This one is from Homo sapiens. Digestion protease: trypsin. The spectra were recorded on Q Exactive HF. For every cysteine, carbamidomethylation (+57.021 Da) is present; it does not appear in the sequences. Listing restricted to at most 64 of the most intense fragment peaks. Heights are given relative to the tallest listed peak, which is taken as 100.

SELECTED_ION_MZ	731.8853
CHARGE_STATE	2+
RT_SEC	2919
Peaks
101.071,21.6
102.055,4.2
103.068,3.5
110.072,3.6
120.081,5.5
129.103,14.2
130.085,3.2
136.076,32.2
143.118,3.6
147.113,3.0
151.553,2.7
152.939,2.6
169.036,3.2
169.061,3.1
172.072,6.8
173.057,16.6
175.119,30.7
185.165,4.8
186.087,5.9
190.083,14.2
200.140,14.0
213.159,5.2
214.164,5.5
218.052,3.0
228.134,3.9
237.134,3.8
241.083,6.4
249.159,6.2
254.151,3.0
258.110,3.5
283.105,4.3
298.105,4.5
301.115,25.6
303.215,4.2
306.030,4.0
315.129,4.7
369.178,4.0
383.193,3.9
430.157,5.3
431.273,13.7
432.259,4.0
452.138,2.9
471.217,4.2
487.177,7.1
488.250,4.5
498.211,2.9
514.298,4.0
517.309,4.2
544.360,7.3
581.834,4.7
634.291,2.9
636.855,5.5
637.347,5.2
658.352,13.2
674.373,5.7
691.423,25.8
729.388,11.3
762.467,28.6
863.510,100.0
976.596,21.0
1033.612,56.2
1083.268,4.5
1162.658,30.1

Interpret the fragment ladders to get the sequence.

Precursor: m/z 731.8853; charge: 2+; neutral mass: 1461.756 Da.

Here is the y series, read from the C-terminus and starting from water plus a proton (19.018):
y1 175.119: +156.101 = R
y2 303.215: +128.096 = K
y3 431.273: +128.058 = Q
y4 544.360: +113.087 = L/I
y5 691.423: +147.063 = F
y6 762.467: +71.044 = A
y7 863.510: +101.043 = T
y8 976.596: +113.086 = L/I
y9 1033.612: +57.016 = G
y10 1162.658: +129.046 = E
From the final y ion to the full peptide (MH+): 300.11 = tentatively H + Y, or N + W, order unknown

b series | from N-terminus | start H+ (1.007):
b2 173.057: +172.050 = tentatively D + G, order unknown
b3 301.115: +128.058 = Q
b4 430.157: +129.042 = E
b5 487.177: +57.020 = G

Partial sequence: <172.050>QEGLTAFLQKR. Mass does not tell L from I, so L stands for either.

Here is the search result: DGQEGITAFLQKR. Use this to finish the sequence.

DG weighs 172.048, for the gap of 172.050.
Whole peptide: calculated 1461.758 Da, measured 1461.756.

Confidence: confident
Ion assignments: 101.071 = imm Q | 102.055 = imm E | 120.081 = imm F | 173.057 = b2 | 175.119 = y1 | 186.087 = int GQ | 258.110 = int QE | 283.105 = b3-H2O | 301.115 = b3 | 303.215 = y2 | 315.129 = int GQE | 430.157 = b4 | 431.273 = y3 | 432.259 = y7 2+ | 487.177 = b5 | 517.309 = y9 2+ | 544.360 = y4 | 581.834 = y10 2+ | 636.855 = y11-H2O 2+ | 637.347 = y11-NH3 2+ | 674.373 = y12 2+ | 691.423 = y5 | 762.467 = y6 | 863.510 = y7 | 976.596 = y8 | 1033.612 = y9 | 1162.658 = y10